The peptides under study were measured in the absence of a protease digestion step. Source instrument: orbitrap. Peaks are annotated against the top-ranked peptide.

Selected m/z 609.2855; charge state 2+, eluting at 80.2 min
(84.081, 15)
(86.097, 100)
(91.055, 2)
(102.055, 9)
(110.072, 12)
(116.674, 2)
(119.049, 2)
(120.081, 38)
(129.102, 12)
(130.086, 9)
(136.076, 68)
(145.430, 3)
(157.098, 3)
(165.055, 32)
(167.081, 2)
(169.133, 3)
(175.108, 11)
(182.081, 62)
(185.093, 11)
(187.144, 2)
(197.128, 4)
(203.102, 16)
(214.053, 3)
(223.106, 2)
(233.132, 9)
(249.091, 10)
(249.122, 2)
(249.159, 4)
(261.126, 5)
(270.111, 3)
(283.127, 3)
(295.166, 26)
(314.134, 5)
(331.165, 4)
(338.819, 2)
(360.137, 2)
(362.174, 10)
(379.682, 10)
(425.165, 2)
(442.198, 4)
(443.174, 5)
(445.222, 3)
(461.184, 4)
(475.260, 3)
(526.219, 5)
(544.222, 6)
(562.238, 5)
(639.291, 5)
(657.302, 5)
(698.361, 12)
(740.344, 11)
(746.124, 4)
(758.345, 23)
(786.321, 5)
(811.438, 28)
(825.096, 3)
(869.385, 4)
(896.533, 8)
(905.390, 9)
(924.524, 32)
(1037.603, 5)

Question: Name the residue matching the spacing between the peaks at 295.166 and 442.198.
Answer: The match is methionine (M) with oxidation: gap 147.032, residue mass 147.035.

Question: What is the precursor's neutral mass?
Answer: 1216.556 Da, which is the difference m/z − 1.00728 multiplied by 2.

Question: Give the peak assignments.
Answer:
mz,ion
86.097,imm. L/I
102.055,imm. E
136.076,imm. Y
175.108,a2
182.081,y1
185.093,b2-18
203.102,b2
233.132,M(+15.99)L-28 internal
249.091,TM(+15.99) internal
261.126,M(+15.99)L internal
295.166,y2
314.134,b3-18
360.137,TEE internal
362.174,LTM(+15.99) internal
442.198,y3
443.174,b4-18
461.184,b4
475.260,LTM(+15.99)L internal
544.222,b5-18
562.238,b5
657.302,b6-18
758.345,b7-18
905.390,b8-18

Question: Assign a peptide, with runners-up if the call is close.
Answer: TTEETLTM(+15.99)LY
Reliability: confident, 99%

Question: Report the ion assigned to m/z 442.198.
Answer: Assignment for m/z 442.198: y3, i.e. the last 3 residues (MLY), charge 1+.

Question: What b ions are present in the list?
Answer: b2, b4 and b5.

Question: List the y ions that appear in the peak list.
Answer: y1, y2 and y3.

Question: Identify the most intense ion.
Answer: m/z 86.097 is identified as imm. L/I, representing the immonium ion of leucine or isoleucine.